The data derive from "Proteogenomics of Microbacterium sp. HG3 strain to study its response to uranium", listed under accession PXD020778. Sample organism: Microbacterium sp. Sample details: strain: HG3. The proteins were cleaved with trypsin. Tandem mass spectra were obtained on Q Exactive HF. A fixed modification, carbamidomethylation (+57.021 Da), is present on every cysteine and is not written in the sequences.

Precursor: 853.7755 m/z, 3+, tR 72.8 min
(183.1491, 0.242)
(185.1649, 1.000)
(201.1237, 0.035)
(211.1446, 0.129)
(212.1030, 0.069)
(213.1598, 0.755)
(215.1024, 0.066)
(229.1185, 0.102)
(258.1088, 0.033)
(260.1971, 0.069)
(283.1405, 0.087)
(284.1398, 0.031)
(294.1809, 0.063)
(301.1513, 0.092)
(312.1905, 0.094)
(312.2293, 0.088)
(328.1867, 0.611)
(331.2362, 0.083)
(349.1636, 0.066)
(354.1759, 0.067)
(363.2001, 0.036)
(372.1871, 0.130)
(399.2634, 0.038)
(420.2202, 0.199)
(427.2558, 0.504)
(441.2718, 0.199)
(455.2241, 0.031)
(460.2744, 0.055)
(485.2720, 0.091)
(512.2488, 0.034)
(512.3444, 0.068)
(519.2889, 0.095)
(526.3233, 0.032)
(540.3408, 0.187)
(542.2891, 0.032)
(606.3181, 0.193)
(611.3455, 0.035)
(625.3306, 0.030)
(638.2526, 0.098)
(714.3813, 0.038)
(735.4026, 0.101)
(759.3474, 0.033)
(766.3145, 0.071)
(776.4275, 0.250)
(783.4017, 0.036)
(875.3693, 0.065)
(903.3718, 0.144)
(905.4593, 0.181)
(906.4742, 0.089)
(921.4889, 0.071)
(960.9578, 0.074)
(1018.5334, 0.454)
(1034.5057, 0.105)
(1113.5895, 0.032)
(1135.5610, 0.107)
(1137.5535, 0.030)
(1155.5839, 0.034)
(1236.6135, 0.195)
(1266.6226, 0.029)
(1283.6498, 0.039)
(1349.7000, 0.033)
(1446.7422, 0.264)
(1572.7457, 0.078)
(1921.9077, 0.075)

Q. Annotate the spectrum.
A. 363.20 [y3]; 420.22 [y4]; 519.29 [y5]; 606.32 [y6]; 776.43 [y8]; 905.46 [y9]; 1034.51 [y10]; 1135.56 [y11]; 1236.61 [y12]; 1349.70 [y13]; 1446.74 [y14]; 301.15 [b4]; 372.19 [b5]; 485.27 [b6]; 714.38 [b9]; 1113.59 [b14]; 212.10 [b3-H2O]; 283.14 [b4-H2O]; 354.18 [b5-H2O]; 625.33 [b8-H2O]; 783.40 [b10-H2O]; 294.18 [int PIT-H2O]; 312.19 [int PIT]

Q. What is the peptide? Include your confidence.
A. AASAAITGASVGGVPITTEEGLSVGSTR
Confidence: 90%
Probably co-isolated: VIVDLVPNHSSDQHPWFQEALK (3+), giving 213.16 [b2]; 260.20 [y2]; 312.23 [b3]; 331.24 [y3]; 427.26 [b4]; 460.27 [y4]; 540.34 [b5]; 735.40 [y6]; 921.49 [y7]; 1018.53 [y8]; 1283.65 [y10]; 1572.75 [y13]